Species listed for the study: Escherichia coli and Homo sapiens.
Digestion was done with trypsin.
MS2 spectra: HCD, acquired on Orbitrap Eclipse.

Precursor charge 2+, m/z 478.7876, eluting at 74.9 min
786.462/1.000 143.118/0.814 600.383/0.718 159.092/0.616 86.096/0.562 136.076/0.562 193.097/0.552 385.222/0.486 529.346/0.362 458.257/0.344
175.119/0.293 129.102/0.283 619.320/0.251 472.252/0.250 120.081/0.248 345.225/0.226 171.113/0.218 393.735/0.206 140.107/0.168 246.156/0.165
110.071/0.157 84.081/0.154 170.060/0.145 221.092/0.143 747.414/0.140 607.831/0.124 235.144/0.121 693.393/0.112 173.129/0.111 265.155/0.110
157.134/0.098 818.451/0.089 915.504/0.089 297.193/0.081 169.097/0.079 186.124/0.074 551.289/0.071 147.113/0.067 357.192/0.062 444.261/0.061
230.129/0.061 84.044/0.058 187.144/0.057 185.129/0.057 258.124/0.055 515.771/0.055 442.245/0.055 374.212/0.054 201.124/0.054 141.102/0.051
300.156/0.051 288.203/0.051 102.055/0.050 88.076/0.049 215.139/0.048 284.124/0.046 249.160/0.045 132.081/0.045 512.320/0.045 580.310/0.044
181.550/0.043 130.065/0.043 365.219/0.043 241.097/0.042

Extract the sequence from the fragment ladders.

The precursor has m/z 478.7876 and charge 2+, which gives a neutral mass of 955.561 Da.

The y ions, taken from the C-terminus, build up from water plus a proton (19.018):
y1 175.119: +156.101 = R
y2 288.203: +113.084 = L/I
y3 345.225: +57.022 = G
y? 529.346: +184.121 = perhaps A + L/I (order unknown)
y? 600.383: +71.037 = A
y? 786.462: +186.079 = W
Remaining mass between the last y ion and MH+: 170.11 = perhaps A + V, or G + L/I (order unknown)

The b ladder begins at 1.007 (a proton) and is read from the N-terminus:
b2 171.113: +170.106 = perhaps A + V, or G + L/I (order unknown)
b3 357.192: +186.079 = W

Sequence with mass gaps: [170.106]WA[184.121]GLR. L is written for L/I.

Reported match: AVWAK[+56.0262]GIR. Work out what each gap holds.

AV weighs 170.106, for the gap of 170.106.
K[+56.0262] weighs 184.121, for the gap of 184.121.
Whole peptide: calculated 955.560 Da, measured 955.561.

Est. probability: 90%
Marked peaks: L/I immonium at 86.10 | a2 at 143.12 | W immonium at 159.09 | b2 at 171.11 | y1 at 175.12 | int WA-CO at 230.13 | int WA at 258.12 | y2 at 288.20 | y3 at 345.23 | b3 at 357.19 | y6-NH3 2+ at 385.22 | y6 2+ at 393.74 | int WAK[+56.0262] at 442.25 | y4-NH3 at 512.32 | y4 at 529.35 | y5 at 600.38 | y6 at 786.46